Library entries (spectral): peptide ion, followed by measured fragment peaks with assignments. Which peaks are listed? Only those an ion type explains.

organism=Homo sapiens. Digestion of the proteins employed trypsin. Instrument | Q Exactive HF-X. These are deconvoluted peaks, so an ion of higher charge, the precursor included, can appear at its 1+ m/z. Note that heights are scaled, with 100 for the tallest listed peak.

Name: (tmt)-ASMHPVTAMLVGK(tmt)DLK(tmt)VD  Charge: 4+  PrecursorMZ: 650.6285
104.053  5 imm M
110.072  75 imm H
169.134  45 internal-PV-CO
173.093  6 internal-TA
197.129  14 internal-PV
201.124  3 internal-VT
230.171  58 cleaved tag
235.120  2 internal-HP
254.151  4 internal-VTA-H2O
272.161  2 internal-VTA
273.213  3 a1
280.166  10 internal-PVT-H2O
298.177  7 internal-PVT
301.208  7 b1
304.133  8 internal-TAM
360.245  4 a2
369.214  8 internal-PVTA
388.240  34 b2
417.218  3 internal-TAML
471.350  2 internal-LK(tmt)
491.286  21 a3
500.254  2 internal-PVTAM
501.270  5 b3-H2O
519.281  81 b3
530.315  3 internal-GK(tmt)D
590.373  5 y3
628.345  40 a4
656.340  100 b4
703.457  13 y4
753.393  10 b5
818.486  4 y5
824.467  26 a6
852.461  9 b6
935.499  18 b7-H2O
953.510  6 b7
1006.536  10 b8-H2O
1024.547  8 b8
1155.588  2 b9
1175.744  2 y6
1232.765  27 y7
1331.834  23 y8
1444.918  20 y9
1575.960  15 y10
1646.997  15 y11
1748.044  30 y12
1847.114  5 y13
1944.167  4 y14
Conf.: 0.99

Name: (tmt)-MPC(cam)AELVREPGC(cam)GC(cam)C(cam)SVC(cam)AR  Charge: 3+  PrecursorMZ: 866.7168
102.055  3 imm E
112.087  4 imm R-NH3
133.043  9 imm C(cam)
158.093  3 y1-NH3
175.119  16 y1
229.130  2 y2-NH3
230.171  60 cleaved tag
246.157  3 y2
329.129  5 internal-PC(cam)A
333.216  26 a1
361.212  31 b1
389.161  6 y3-NH3
406.188  3 y3
458.171  6 internal-PC(cam)AE
505.255  3 y4
571.257  3 internal-PC(cam)AEL
592.289  3 y5
618.296  5 b3
689.332  5 b4
752.319  2 y6
818.376  16 b5
931.461  7 b6
969.372  5 y8
1169.605  2 b8-NH3
1186.421  3 y10
1186.629  7 b8
1266.453  2 y11-NH3
1283.477  31 y11
1287.677  7 a9
1298.645  2 b9-NH3
1315.673  6 b9
1412.519  6 y12
1551.598  5 y13-NH3
1629.780  3 b12
1686.799  3 b13
1780.776  11 y15
1846.832  3 b14
1980.858  9 y17
2065.898  3 a16
2093.897  5 b16
2140.884  6 y18
2192.964  2 b17
2220.918  8 y19-NH3
2237.940  60 y19
2598.143  100 p
Conf.: 0.99